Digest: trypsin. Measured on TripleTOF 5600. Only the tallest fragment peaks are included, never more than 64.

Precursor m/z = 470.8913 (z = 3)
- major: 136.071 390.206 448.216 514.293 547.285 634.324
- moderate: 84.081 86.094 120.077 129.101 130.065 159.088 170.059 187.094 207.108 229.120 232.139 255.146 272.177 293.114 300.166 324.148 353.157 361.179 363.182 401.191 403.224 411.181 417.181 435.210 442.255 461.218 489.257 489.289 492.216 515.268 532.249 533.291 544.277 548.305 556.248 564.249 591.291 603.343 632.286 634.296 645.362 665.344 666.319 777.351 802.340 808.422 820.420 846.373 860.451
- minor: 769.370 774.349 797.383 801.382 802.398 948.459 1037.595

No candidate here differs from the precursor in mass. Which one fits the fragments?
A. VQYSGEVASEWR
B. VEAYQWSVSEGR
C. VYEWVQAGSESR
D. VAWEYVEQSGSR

B

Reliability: 0.99
Assigned peaks:
448.216: y4
547.285: y5
634.324: y6
232.139: y2
229.120: b2
846.373: b7-H2O
361.179: y3
777.351: b6
802.398: y7-H2O
948.459: y8